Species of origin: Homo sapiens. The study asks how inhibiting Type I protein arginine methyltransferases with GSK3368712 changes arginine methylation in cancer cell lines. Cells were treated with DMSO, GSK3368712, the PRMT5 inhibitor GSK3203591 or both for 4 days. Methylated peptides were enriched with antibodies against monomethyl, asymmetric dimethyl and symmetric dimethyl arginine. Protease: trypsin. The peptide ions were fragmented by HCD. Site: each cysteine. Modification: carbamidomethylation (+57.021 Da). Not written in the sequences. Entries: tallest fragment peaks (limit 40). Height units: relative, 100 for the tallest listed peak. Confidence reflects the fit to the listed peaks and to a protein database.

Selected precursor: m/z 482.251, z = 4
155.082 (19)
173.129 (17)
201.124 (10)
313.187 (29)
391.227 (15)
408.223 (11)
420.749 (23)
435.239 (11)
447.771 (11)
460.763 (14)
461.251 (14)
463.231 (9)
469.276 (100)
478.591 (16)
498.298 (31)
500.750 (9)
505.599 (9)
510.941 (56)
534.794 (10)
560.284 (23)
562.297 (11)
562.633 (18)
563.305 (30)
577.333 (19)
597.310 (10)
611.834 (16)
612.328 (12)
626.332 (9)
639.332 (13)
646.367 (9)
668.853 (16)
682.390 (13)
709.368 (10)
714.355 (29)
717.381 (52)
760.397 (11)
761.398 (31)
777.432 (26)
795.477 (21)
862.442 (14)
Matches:
* SGPPGPPGGPGMPPGGR(+28.03)GRGR (prob. 20%)
* SGPPGPPGGPGMPPGGRGR(+28.03)GR (prob. 20%)
* other (prob. 60%)
Precursor neutral mass: 1924.975 Da
Labelled peaks for the first candidate: 420.749 y8^2, 469.276 y9^2, 313.187 y9^3, 534.794 y10^2, 563.305 y11^2, 611.834 y12^2, 408.223 y12^3, 668.853 y14^2, 717.381 y15^2, 478.591 y15^3, 510.941 y16^3, 562.297 y18^3, 460.763 y9-NH3^2, 155.082 int. GP, 463.231 int. PGPPGG, 562.633 y18^3 13C